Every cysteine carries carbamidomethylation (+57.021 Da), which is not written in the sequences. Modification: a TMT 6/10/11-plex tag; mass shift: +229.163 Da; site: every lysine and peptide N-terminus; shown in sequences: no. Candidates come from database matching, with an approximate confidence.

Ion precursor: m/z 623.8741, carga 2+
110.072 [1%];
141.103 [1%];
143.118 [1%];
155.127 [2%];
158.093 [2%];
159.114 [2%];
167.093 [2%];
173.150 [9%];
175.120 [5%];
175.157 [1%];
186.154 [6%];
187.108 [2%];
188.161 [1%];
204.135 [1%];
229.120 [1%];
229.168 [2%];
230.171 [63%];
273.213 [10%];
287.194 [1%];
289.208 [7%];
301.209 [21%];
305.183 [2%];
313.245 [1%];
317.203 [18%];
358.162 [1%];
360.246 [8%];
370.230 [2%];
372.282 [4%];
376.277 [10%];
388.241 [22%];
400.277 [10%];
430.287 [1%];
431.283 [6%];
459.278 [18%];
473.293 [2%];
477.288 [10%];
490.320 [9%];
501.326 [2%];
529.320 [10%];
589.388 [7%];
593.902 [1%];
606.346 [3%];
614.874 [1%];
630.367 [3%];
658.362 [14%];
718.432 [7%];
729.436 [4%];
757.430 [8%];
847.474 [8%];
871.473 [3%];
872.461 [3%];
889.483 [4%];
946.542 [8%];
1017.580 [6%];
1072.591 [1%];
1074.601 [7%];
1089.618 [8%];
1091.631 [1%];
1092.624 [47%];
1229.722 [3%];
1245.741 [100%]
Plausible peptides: {"AVEEVNK": "very high"}
PTMs: only the fixed ones
Backbone bonds with an ion: 6 of 6
Measured neutral mass: 1245.734 Da
Order not shown by the fragments: none
Annotation:
- 376.277: y1
- 490.320: y2
- 589.388: y3
- 718.432: y4
- 847.474: y5
- 946.542: y6
- 301.209: b1
- 400.277: b2
- 529.320: b3
- 658.362: b4
- 757.430: b5
- 871.473: b6
- 473.293: y2-17
- 273.213: a1
- 372.282: a2
- 501.326: a3
- 630.367: a4
- 729.436: a5
- 614.874: precursor-18^2
- 358.162: VEE internal
- 230.171: tag ion

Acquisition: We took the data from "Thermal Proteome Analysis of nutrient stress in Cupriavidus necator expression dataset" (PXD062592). Biological source: Cupriavidus necator H16. Conditions of this sample: strain: H16; material: cells. Protein cleavage by trypsin. Which instrument? Q Exactive. Processing: isotope clusters collapsed and converted to charge 1; other peaks left as measured.